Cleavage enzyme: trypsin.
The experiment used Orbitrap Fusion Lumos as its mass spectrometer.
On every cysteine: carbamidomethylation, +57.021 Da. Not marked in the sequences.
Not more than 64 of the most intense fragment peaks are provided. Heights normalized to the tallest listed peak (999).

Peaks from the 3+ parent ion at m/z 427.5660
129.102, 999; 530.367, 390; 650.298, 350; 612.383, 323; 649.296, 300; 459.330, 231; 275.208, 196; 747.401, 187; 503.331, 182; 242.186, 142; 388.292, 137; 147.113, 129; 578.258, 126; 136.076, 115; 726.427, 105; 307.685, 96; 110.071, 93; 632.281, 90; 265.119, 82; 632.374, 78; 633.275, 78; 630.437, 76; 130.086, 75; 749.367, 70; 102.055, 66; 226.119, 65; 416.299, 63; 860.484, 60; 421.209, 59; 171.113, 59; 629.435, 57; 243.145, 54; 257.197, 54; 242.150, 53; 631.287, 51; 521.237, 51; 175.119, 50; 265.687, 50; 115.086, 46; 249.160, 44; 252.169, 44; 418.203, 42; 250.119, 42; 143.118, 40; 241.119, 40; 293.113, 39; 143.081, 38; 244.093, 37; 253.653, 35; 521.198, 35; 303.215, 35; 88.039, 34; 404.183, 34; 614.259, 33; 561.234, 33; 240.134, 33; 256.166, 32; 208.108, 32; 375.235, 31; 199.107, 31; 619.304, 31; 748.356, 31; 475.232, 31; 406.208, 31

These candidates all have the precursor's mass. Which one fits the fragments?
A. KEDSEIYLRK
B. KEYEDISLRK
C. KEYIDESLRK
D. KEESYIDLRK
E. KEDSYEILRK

Option C. Matching the b and y ions to the spectrum gives 3 for A, 7 for B, 9 for C, 3 for D and 3 for E.

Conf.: near certain
What each peak is: y1-H2O 129.102; y6 747.401; y4 503.331; y1 147.113; Imm-Y 136.076; y5-H2O^2+ 307.685; y5 632.374; y1-NH3 130.086; Imm-E 102.055; y3 416.299; y7 860.484; b3 421.209; y4^2+ 252.169; b2-NH3 241.119; y2 303.215; Imm-D 88.039; b3-NH3 404.183; b2-H2O 240.134
Probable co-eluting peptide: KNYDGAVAALKK/3 at m/z 426.58, with b2 243.145; y2 275.208; y3 388.292; b3 406.208; y4 459.330; b4 521.237; y5 530.367; b5 578.258; y6 629.435; b6 649.296